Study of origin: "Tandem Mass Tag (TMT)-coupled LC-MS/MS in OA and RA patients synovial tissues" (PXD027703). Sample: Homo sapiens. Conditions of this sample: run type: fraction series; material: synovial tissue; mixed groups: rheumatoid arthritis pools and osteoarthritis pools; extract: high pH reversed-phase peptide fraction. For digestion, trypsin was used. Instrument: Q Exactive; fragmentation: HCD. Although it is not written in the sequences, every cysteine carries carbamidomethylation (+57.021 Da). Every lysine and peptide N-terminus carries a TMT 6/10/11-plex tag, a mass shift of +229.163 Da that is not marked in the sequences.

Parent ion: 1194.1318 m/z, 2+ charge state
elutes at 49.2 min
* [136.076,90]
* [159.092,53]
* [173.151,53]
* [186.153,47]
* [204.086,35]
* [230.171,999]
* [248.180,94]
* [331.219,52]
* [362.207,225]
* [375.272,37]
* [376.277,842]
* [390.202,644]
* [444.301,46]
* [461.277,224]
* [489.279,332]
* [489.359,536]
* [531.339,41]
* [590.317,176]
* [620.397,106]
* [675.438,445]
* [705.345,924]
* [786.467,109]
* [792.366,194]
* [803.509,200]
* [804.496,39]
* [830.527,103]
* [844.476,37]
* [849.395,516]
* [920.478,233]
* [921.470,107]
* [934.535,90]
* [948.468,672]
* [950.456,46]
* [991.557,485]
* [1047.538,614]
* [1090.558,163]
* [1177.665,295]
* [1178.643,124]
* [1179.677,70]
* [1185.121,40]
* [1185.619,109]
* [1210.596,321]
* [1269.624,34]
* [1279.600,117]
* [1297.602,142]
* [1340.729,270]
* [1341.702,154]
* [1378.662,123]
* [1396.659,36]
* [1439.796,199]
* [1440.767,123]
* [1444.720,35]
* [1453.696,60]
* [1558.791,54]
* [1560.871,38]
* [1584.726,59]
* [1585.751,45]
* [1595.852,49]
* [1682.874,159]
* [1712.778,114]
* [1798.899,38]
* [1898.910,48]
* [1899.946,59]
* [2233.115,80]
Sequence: CVTDSGVVYSVGMQWLK (99%)
PTMs: only the fixed ones
Monoisotopic mass: 2386.2431 Da
Precursor error: +2.5 ppm
Matched intensity: 77%
From protein: Fibronectin (FN1, P02751)
Taxon: Homo sapiens
Neutral mass: 2386.249 Da
Order not shown by the fragments: V2-T3, S10-V11
Fragment annotation:
376.277: y1+ +K
489.359: y2+ +L
675.438: y3+ +W
803.509: y4+ +Q
934.535: y5+ +M
991.557: y6+ +G
1177.665: y8+ +SV
1340.729: y9+ +Y
1439.796: y10+ +V
390.202: b1+ +C
590.317: b3+ +VT
705.345: b4+ +D
792.366: b5+ +S
849.395: b6+ +G
948.468: b7+ +V
1047.538: b8+ +V
1210.596: b9+ +Y
1453.696: b12+ +SVG
1898.910: b15+ +MQW
786.467: y4-NH3+
1279.600: b10-H2O+
362.207: a1+
461.277: a2+
920.478: a7+
1185.121: p-H2O++
1185.619: p-NH3++
136.076: imm(Y)
159.092: imm(W)
230.171: tag ion